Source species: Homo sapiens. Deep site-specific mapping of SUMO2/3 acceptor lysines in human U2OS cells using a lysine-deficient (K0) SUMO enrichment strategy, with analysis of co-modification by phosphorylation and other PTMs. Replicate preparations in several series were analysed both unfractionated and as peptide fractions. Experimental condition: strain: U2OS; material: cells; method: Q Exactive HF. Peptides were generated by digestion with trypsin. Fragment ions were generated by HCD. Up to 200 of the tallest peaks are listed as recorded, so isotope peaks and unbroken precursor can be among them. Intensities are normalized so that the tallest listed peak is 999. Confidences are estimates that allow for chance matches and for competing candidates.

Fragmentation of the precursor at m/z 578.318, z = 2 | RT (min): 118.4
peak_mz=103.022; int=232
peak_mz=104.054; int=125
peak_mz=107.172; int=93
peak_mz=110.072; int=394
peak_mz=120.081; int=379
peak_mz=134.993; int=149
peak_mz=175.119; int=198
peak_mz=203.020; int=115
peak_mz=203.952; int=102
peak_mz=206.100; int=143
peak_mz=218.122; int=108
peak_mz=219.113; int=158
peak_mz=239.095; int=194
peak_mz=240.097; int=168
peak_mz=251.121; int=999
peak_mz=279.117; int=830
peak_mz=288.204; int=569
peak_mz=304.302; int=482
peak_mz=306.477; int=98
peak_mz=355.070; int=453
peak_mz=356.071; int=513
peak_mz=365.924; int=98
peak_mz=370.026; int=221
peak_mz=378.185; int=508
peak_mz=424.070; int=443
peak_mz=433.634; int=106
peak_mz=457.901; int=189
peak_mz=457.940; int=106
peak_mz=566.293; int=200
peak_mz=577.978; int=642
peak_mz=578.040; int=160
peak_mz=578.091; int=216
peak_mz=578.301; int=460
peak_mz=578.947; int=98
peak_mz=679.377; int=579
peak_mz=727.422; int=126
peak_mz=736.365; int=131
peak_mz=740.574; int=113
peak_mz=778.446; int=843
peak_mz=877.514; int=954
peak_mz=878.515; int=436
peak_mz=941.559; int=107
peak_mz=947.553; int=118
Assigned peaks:
104.054	imm(M)
120.081	imm(F)
175.119	y1
251.121	a2
279.117	b2
288.204	y2
378.185	b3
566.293	y4
679.377	y5
778.446	y6
877.514	y7
878.515	y7 M+1
Possible identities: {"MFVVIYDLR": "high"}
Elemental formula: C55H86N12O13S
Calculated mass: 1154.6158 Da
Intensity explained: 50%
Protein's organism: Homo sapiens
Neutral mass: 1154.621 Da